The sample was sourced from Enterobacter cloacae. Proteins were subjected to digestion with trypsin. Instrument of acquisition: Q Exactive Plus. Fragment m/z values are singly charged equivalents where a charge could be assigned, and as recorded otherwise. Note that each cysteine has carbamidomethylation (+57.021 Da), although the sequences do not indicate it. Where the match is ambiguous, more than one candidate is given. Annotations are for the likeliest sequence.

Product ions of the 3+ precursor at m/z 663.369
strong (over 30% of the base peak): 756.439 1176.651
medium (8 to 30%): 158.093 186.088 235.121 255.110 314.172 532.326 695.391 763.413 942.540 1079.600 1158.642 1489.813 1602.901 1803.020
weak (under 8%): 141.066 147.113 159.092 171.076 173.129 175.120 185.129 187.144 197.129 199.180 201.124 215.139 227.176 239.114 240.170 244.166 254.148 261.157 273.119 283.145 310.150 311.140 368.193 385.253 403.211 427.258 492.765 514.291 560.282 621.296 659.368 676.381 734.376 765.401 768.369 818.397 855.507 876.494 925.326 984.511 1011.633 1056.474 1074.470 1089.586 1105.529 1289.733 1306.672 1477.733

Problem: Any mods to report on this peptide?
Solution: No, there is none to report.

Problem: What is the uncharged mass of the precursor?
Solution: With 1.00728 as the proton mass, (m/z − 1.00728) × 3 = 1987.085 Da.

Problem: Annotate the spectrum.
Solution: 175.120 (y1), 756.439 (y7), 855.507 (y8), 942.540 (y9), 1079.600 (y10), 1176.651 (y11), 1289.733 (y12), 1489.813 (y14), 1602.901 (y15), 1803.020 (y17), 186.088 (b2), 273.119 (b3), 1158.642 (y11-H2O), 255.110 (b3-H2O), 368.193 (b4-H2O), 158.093 (a2), 173.129 (int SL-CO), 185.129 (int LA), 197.129 (int VP), 199.180 (int LL-CO), 201.124 (int SL), 227.176 (int LL), 235.121 (int PH), 314.172 (int LAE), 427.258 (int LLAE)

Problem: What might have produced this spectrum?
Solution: NASLLAEIPHSVPAVTVNR (very strong)